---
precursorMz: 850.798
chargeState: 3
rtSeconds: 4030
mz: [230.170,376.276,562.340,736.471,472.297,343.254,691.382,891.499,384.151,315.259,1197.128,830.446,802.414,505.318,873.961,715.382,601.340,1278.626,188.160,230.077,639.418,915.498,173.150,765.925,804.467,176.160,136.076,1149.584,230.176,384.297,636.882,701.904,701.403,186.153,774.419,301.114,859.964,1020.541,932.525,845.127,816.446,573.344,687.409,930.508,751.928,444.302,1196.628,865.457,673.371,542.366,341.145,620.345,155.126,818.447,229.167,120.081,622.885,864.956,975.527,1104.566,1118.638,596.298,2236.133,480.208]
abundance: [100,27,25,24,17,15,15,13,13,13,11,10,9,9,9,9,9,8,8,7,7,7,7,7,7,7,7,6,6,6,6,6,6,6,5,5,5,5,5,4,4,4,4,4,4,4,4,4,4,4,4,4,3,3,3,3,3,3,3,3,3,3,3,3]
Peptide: (+229.16)-IEENSLK(+229.16)EEESIEGEK(+229.16) (secure)
Calculated mass: 2549.3681 Da
Explained intensity: 69%
Cleavages seen: 15 of 15
From protein: Chromodomain-helicase-DNA-binding protein 4 (CHD4, Q14839)
Residues whose order the peaks leave open: none
Annotated peaks: 230.170 [tag ion] | 315.259 [a1] | 343.254 [b1] | 376.276 [y1] | 444.302 [a2] | 472.297 [b2] | 505.318 [y2] | 562.340 [y3] | 573.344 [a3] | 601.340 [b3] | 636.882 [b7(2+)] | 673.371 [y4-18] | 691.382 [y4] | 701.403 [b8(2+)] | 701.904 [b8(2+) M+1] | 715.382 [b4] | 765.925 [b9(2+)] | 774.419 [a5] | 802.414 [b5] | 804.467 [y5] | 818.447 [y10(2+)] | 830.446 [b10(2+)] | 845.127 [precursor-17(3+)] | 864.956 [b11-18(2+)] | 865.457 [b11-17(2+)] | 873.961 [b11(2+)] | 891.499 [y6] | 915.498 [b6] | 930.508 [b12(2+)] | 975.527 [y13(2+)] | 1020.541 [y7] | 1104.566 [y15(2+)] | 1149.584 [y8] | 1278.626 [y9]

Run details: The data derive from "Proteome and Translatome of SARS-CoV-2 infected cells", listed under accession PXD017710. organism=Homo sapiens. Protein digestion was performed with trypsin. These are HCD spectra acquired on Q Exactive HF.